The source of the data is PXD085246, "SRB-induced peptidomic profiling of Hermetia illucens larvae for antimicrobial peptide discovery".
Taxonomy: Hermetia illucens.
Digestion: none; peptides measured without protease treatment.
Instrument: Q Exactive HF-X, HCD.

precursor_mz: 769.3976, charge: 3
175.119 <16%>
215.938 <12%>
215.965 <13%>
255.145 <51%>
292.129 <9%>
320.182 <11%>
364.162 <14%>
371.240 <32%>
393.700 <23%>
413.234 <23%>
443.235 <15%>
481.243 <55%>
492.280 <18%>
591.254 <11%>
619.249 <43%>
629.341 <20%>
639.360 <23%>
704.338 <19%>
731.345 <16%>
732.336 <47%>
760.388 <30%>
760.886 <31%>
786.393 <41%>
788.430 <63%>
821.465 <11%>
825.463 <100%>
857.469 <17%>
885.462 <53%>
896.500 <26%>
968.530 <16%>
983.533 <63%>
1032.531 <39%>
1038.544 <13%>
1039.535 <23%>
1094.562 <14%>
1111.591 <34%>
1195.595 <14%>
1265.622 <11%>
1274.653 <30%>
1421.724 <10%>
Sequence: RTIPNGM[+15.9949]VFYQSAPVYYKR
Confidence: secure, 99%
Mods: oxidation on M7
Monoisotopic mass: 2305.1678 Da
Intensity explained: 58%
Bond coverage: 11 of 18
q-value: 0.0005
Source protein: Uncharacterized protein (HERILL_LOCUS5158, A0A7R8YS20)
Residues: 20-38
Protein's organism: Hermetia illucens
Measured neutral mass: 2305.171 Da
Residues the ladder does not order: R1-I3, P4-G6, P14-V15, Y16-K18
Peaks accounted for:
- 175.119: y1
- 292.129: internal-YQ
- 320.182: b6++
- 371.240: b3
- 393.700: b7++
- 413.234: y6++
- 443.235: b8++
- 629.341: y4
- 639.360: b6
- 786.393: b7
- 821.465: b8-CH4SO
- 825.463: y6
- 857.469: a8
- 885.462: b8
- 896.500: y7
- 968.530: b9-CH4SO
- 983.533: y8
- 1032.531: b9
- 1094.562: y9-NH3
- 1111.591: y9
- 1195.595: b10
- 1274.653: y10
- 1421.724: y11